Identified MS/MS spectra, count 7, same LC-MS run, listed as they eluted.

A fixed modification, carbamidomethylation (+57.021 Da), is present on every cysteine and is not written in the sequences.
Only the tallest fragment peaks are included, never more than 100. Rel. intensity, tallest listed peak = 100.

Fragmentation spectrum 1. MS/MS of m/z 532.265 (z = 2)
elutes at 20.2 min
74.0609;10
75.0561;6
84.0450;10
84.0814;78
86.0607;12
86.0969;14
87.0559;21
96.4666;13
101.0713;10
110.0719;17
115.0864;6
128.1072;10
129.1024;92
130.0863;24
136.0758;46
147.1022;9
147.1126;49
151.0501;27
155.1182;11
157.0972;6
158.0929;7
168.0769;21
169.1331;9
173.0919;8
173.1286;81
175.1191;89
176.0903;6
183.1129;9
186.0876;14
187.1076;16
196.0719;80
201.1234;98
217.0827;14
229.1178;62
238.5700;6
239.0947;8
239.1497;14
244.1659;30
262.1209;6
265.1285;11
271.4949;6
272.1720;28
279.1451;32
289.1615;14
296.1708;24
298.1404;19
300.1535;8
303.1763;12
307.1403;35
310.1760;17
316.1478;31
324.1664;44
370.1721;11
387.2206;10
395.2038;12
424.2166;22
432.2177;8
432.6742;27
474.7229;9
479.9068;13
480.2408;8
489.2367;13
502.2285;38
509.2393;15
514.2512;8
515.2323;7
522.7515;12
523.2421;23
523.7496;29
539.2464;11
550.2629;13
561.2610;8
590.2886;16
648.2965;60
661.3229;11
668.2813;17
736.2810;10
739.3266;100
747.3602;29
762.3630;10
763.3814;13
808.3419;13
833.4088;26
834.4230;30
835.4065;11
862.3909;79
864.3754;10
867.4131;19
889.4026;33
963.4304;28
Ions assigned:
175.1191  y1 +R
303.1763  y2 +Q
432.2177  y3 +E
561.2610  y4 +E
648.2965  y5 +S
747.3602  y6 +V
862.3909  y7 +D
963.4304  y8 +T
201.1234  b2 +VT
316.1478  b3 +D
158.0929  y1-17
183.1129  b2-18
298.1404  b3-18
173.1286  a2
522.7515  precursor-18(2+)
523.2421  precursor-17(2+)
74.0609  immonium T
84.0450  immonium E-18
101.0713  immonium Q
Suggested sequence: VTDVSEEQR as its M+1 isotope (strong, 90%)
Modified residues: none
Chemical formula: C42H71N13O19
Theoretical neutral mass: 1061.4989 Da

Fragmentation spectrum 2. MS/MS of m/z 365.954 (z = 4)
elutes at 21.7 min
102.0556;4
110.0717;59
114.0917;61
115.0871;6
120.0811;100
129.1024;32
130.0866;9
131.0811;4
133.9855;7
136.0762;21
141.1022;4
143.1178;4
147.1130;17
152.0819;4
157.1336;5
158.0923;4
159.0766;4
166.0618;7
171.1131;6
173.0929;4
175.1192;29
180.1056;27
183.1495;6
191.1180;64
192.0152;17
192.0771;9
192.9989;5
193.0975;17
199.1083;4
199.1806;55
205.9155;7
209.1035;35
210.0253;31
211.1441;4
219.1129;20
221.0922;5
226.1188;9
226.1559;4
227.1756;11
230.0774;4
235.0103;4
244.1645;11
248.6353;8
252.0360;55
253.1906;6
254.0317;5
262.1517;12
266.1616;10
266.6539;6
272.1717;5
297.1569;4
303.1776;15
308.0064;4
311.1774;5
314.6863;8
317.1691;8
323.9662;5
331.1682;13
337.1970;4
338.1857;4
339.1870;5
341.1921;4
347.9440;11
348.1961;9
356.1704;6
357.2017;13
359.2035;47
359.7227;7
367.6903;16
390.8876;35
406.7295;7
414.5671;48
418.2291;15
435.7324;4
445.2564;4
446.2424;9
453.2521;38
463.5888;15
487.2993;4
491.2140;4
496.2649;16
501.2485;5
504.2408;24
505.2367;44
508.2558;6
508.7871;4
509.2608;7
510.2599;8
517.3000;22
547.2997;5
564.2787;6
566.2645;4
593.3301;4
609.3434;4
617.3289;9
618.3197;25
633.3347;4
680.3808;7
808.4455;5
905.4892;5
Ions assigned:
175.1192  y1 +R
262.1517  y2 +S
359.2035  y3 +P
180.1056  y3(2+)
496.2649  y4 +H
248.6353  y4(2+)
609.3434  y5 +I
680.3808  y6 +A
808.4455  y7 +Q
905.4892  y8 +P
453.2521  y8(2+)
517.3000  y9(2+) +K
390.8876  y10(3+) +H
414.5671  y11(3+) +A
311.1774  y11(4+)
463.5888  y12(3+) +F
347.9440  y12(4+)
219.1129  b2 +AF
158.0923  y1-17
341.1921  y3-18
508.7871  y9-17(2+)
191.1180  a2
209.1035  int AH
226.1188  int PQ
226.1559  int KP
266.1616  int HK
297.1569  int PQA
337.1970  int AHK
356.1704  int FAH
547.2997  int PQAIH
110.0717  immonium H
120.0811  immonium F
348.1961  y12(4+) 13C
Suggested sequence: AFAHKPQAIHPSR as its M+1 isotope (very strong, 99%)
Modified residues: none
Chemical formula: C66H102N22O16
Theoretical neutral mass: 1458.7844 Da

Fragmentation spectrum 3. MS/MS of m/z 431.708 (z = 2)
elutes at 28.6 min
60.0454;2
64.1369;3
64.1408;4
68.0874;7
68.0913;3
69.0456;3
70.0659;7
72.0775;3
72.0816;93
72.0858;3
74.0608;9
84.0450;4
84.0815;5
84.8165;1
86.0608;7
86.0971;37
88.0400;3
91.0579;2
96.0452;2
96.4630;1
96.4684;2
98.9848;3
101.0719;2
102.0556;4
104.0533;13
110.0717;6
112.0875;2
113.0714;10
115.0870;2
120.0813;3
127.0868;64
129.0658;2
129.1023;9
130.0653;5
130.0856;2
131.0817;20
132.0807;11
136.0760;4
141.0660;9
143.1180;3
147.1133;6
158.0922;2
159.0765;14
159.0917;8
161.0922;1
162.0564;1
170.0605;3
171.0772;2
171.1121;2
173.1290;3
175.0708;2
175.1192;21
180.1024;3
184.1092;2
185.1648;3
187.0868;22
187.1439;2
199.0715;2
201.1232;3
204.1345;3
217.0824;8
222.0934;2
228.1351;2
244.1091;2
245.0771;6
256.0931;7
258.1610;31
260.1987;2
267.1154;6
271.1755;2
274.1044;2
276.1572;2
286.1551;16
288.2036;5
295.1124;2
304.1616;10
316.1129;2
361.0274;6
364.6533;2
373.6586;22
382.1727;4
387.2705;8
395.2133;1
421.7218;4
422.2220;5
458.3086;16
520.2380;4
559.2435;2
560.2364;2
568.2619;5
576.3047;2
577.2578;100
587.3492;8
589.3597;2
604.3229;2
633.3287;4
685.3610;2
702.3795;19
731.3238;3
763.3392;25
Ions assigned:
175.1192  y1 +R
304.1616  y2 +E
520.2380  y4 +SE
577.2578  y5 +G
763.3392  y6 +W
382.1727  y6(2+)
286.1551  b2 +VW
158.0922  y1-17
560.2364  y5-17
373.6586  y6-17(2+)
258.1610  a2
199.0715  int SE-18
217.0824  int SE
244.1091  int WG
256.0931  int GSE-18
274.1044  int GSE
60.0454  immonium S
72.0816  immonium V
84.0450  immonium E-18
102.0556  immonium E
112.0875  immonium R-17
159.0917  immonium W
Suggested sequence: VWGSEER (strong, 95%)
Modified residues: none
Chemical formula: C37H55N11O13
Theoretical neutral mass: 861.3981 Da

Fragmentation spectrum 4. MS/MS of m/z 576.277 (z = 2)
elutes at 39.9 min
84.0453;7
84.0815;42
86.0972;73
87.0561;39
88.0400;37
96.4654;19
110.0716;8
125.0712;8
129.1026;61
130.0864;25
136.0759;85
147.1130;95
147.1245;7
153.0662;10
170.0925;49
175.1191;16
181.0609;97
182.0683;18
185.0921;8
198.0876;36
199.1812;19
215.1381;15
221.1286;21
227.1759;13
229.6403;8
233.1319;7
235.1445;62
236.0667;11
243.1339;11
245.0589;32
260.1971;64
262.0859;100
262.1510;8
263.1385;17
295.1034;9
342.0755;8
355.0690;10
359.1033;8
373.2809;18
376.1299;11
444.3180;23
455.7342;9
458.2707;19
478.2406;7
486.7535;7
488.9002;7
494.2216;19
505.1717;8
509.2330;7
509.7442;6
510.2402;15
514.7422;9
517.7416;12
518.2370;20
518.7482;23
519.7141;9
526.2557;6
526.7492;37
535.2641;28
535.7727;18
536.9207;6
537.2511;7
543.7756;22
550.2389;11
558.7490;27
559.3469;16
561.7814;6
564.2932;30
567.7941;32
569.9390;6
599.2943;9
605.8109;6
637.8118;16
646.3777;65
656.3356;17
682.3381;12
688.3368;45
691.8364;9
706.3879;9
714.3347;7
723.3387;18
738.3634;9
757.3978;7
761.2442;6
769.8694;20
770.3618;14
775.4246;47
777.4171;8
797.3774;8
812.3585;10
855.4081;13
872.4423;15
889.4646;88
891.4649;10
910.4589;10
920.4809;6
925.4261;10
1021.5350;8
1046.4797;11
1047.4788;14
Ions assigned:
147.1130  y1 +K
260.1971  y2 +L
373.2809  y3 +L
444.3180  y4 +A
559.3469  y5 +D
646.3777  y6 +S
775.4246  y7 +E
889.4646  y8 +N
518.7482  y9(2+) +M[+15.9949]
262.0859  b2 +NM[+15.9949]
376.1299  b3 +N
505.1717  b4 +E
129.1026  y1-18
130.0864  y1-17
872.4423  y8-17
486.7535  y9-64(2+)
509.7442  y9-18(2+)
510.2402  y9-17(2+)
198.0876  b2-64
245.0589  b2-17
359.1033  b3-17
761.2442  b7-17
87.0561  a1
543.7756  precursor-64(2+)
84.0453  immonium E-18
84.0815  immonium K-17
86.0972  immonium L/I
88.0400  immonium D
Suggested sequence: NM[+15.9949]NESDALLK as its M+1 isotope (very strong, 99%)
Modified residues: oxidation on M2
Chemical formula: C46H79N13O19S
Theoretical neutral mass: 1149.5336 Da

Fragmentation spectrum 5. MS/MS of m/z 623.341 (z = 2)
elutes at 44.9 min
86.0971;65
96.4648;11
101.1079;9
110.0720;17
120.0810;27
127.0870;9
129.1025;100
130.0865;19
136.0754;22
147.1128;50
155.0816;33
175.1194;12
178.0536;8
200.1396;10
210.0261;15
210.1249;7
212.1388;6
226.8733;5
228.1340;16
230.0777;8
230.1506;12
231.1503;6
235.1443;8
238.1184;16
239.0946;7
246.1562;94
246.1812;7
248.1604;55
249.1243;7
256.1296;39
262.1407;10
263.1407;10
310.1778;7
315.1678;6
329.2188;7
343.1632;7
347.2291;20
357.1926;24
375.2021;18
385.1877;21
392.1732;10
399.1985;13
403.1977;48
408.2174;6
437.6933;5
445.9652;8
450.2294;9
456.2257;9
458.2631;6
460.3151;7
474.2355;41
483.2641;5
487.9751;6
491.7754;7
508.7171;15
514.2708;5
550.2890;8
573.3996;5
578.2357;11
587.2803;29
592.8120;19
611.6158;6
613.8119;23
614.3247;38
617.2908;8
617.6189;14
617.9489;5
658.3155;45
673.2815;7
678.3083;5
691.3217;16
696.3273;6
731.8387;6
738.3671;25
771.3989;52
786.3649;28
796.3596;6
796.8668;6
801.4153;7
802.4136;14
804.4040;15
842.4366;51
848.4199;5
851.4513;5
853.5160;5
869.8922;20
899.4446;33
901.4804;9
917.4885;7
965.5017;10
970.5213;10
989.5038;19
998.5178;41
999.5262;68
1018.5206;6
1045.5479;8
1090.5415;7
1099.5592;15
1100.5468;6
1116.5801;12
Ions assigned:
175.1194  y1 +R
392.1732  y3 +GC
578.2357  y5 +AD
691.3217  y6 +L
804.4040  y7 +L
917.4885  y8 +L
1045.5479  y9 +Q
1116.5801  y10 +A
200.1396  b2 +KA
853.5160  b8
514.2708  y9-18(2+)
1099.5592  y10-17
101.1079  a1
614.3247  precursor-17(2+)
86.0971  immonium L/I
Suggested sequence: KAQLLLADGCR as its M+1 isotope (strong, 90%)
Modified residues: only the fixed ones
Chemical formula: C52H93N17O16S
Theoretical neutral mass: 1243.6707 Da

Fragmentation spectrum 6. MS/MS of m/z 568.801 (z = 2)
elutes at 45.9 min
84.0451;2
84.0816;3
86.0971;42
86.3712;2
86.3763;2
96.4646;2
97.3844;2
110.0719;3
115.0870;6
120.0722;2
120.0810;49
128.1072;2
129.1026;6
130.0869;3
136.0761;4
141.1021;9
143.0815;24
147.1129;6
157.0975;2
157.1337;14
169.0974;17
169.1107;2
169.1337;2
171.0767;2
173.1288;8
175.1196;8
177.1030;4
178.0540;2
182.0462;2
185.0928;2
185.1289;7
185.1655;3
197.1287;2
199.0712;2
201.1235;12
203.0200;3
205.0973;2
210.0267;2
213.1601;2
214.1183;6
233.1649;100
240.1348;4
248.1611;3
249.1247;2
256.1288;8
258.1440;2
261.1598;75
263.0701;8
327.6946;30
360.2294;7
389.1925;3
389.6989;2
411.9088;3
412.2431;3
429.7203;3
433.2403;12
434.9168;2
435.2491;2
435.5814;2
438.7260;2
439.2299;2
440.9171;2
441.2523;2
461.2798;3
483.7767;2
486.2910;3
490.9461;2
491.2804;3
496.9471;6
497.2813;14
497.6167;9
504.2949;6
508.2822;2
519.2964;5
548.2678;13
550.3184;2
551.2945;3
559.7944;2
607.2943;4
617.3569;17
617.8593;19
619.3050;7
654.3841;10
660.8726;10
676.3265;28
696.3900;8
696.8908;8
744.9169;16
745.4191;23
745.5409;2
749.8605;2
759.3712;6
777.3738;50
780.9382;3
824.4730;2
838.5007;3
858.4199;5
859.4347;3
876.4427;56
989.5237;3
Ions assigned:
147.1129  y1 +K
248.1611  y2 +T
433.2403  y4 +GQ
548.2678  y5 +N[+0.9840]
619.3050  y6 +A
676.3265  y7 +G
777.3738  y8 +T
389.1925  y8(2+)
876.4427  y9 +V
438.7260  y9(2+)
989.5237  y10 +I
261.1598  b2 +FI
360.2294  b3 +V
461.2798  b4 +T
129.1026  y1-18
130.0869  y1-17
759.3712  y8-18
429.7203  y9-18(2+)
233.1649  a2
559.7944  precursor-18(2+)
173.1288  int VT-28
185.1655  int IV-28
201.1235  int VT
213.1601  int IV
240.1348  int VTG-18
258.1440  int VTG
84.0451  immonium Q-17
84.0816  immonium K-17
86.0971  immonium L/I
120.0810  immonium F
439.2299  y9(2+) 13C
Suggested sequence: FIVTGAN[+0.9840]GQTK (very strong, 99%)
Modified residues: deamidation on N7
Chemical formula: C50H81N13O17
Theoretical neutral mass: 1135.5873 Da

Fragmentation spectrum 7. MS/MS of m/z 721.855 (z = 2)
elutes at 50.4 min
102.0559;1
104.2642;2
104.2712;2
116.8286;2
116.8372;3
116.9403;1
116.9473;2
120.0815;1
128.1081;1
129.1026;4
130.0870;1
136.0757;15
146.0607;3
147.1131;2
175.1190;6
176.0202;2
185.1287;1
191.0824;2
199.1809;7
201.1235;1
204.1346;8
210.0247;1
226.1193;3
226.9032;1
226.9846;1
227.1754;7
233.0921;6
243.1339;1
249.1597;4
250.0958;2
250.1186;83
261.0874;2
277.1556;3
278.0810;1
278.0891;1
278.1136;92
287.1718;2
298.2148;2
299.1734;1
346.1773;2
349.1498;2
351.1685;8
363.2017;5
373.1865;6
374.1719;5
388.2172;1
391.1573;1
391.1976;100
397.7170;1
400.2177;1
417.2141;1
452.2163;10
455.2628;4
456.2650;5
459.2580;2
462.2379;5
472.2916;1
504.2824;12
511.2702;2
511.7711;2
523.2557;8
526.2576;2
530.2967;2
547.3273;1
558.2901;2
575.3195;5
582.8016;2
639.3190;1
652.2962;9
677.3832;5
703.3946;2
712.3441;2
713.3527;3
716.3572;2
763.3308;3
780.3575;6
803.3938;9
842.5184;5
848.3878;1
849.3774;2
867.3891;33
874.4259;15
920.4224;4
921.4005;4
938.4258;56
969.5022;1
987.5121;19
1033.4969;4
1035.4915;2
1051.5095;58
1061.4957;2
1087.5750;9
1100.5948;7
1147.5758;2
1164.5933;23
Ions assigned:
147.1131  y1 +K
204.1346  y2 +G
351.1685  y3 +M[+15.9949]
452.2163  y4 +T
523.2557  y5 +A
652.2962  y6 +E
780.3575  y7 +Q
867.3891  y8 +S
938.4258  y9 +A
1051.5095  y10 +I
526.2576  y10(2+)
1164.5933  y11 +I
582.8016  y11(2+)
278.1136  b2 +NY
391.1976  b3 +I
504.2824  b4 +I
575.3195  b5 +A
129.1026  y1-18
130.0870  y1-17
287.1718  y3-64
388.2172  y4-64
459.2580  y5-64
716.3572  y7-64
763.3308  y7-17
803.3938  y8-64
849.3774  y8-18
874.4259  y9-64
920.4224  y9-18
921.4005  y9-17
987.5121  y10-64
1033.4969  y10-18
1100.5948  y11-64
1147.5758  y11-17
261.0874  b2-17
373.1865  b3-18
374.1719  b3-17
558.2901  b5-17
250.1186  a2
363.2017  a3
547.3273  a5
712.3441  precursor-18(2+)
185.1287  int IA
199.1809  int II-28
227.1754  int II
249.1597  int YI-28
277.1556  int YI
298.2148  int IIA
400.2177  int IASQ
102.0559  immonium E
136.0757  immonium Y
Suggested sequence: NYIIASQEATM[+15.9949]GK as its M+1 isotope (very strong, 99%)
Modified residues: oxidation on M11
Chemical formula: C61H100N16O22S
Theoretical neutral mass: 1440.6919 Da

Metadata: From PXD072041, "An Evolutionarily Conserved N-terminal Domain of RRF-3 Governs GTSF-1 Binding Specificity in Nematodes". Organisms in this study: Caenorhabditis briggsae and Pristionchus pacificus. Recorded for this sample: material: whole animals (gravid adults); genotype: wild type; treatment: IgG control (rabbit IgG); time: adult; extract: immunoprecipitation. Cleaved with trypsin. Note that the data were acquired on Q Exactive Plus with HCD fragmentation.